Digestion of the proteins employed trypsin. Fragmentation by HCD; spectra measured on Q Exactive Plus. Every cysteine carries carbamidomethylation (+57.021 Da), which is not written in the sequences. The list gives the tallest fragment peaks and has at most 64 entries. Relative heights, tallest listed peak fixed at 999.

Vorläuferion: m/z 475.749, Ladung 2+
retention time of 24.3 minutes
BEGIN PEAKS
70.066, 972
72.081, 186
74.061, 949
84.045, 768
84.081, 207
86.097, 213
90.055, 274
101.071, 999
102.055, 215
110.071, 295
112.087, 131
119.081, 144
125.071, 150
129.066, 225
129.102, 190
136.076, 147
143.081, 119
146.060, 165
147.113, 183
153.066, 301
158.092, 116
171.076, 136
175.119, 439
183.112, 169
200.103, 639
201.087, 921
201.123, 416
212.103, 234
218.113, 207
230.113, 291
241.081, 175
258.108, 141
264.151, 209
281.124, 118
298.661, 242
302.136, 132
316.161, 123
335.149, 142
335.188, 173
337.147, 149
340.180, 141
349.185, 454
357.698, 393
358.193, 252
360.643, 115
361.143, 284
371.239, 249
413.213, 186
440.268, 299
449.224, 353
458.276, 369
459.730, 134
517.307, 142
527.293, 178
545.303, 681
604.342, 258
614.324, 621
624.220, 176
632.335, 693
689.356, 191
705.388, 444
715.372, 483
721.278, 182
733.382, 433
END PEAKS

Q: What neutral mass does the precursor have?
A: It is 949.483 Da, since (m/z − 1.00728) × 2 gives that value.

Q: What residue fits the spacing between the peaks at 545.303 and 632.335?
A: The residue matching the gap of 87.032 is serine (S), residue mass 87.032.

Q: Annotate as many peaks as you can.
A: 74.061 imm. T; 84.045 imm. Q-NH3; 86.097 imm. L/I; 90.055 y1+; 101.071 imm. Q; 112.087 imm. R-NH3; 200.103 y2-H2O+; 201.087 y2-NH3+; 218.113 y2+; 264.151 b5-H2O++; 302.136 y3-NH3+; 358.193 b7-H2O++; 371.239 b3+; 458.276 b4+; 517.307 a5+; 527.293 b5-H2O+; 545.303 b5+; 604.342 a6+; 614.324 b6-H2O+; 632.335 b6+; 705.388 a7+; 715.372 b7-H2O+; 733.382 b7+

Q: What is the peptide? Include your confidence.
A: RTLSSSTQA, firm, 99%

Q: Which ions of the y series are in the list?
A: y1 and y2.

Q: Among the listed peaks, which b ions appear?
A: b3, b4, b5, b6 and b7.

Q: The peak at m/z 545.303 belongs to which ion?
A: The ion b5+ gives the peak at m/z 545.303; it corresponds to the first 5 residues (RTLSS), charge 1+.

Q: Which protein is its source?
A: Heat shock 70 kDa protein 1-like (Hspa1l, P16627), residues 274 to 282; number of other genes with the same peptide: 9.